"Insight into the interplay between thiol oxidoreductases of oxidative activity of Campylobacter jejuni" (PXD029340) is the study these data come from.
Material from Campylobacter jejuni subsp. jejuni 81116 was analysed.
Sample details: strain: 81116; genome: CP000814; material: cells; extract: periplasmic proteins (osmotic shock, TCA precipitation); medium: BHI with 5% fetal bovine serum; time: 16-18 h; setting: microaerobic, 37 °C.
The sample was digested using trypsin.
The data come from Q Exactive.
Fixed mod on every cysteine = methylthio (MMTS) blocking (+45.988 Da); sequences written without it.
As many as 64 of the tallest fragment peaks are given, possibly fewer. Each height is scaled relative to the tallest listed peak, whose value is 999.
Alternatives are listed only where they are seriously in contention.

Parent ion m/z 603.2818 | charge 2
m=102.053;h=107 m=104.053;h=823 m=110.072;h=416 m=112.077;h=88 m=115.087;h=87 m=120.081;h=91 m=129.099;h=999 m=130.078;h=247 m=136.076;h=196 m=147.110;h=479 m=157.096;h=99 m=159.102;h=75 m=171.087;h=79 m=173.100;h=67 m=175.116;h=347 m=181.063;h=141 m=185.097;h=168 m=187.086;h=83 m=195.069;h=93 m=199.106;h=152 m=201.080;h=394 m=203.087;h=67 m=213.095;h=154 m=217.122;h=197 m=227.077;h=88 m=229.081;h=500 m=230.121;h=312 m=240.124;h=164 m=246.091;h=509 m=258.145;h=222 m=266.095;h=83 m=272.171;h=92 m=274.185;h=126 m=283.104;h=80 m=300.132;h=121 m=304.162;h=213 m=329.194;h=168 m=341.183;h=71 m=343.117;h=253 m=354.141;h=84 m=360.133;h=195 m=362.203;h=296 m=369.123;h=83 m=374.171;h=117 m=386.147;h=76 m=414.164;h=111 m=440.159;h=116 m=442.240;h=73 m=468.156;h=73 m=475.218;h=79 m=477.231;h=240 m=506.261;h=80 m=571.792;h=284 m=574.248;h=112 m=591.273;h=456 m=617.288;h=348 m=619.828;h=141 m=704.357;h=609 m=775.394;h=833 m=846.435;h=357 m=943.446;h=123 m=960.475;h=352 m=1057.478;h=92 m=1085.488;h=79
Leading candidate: MNNAALNDSQK (99%)
Elemental formula: C47H80N16O19S
Calculated monoisotopic mass: 1204.5506 Da
Precursor error: -1.3 ppm
Matched intensity: 37%
Backbone bonds with an ion: 7 of 10
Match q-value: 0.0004
Source protein: Secreted flagellin C (flaC, P0DPD2)
Order not fixed by the main ion series: M1-N2, S9-K11
Fragment assignments:
775.394: y7
104.053: imm(M)
704.357: y6
246.091: b2
591.273: y5
846.435: y8
960.475: y9
362.203: y3
477.231: y4
258.145: y2-NH3
360.133: b3
943.446: y9-NH3
300.132: internal-NNA
574.248: y5-NH3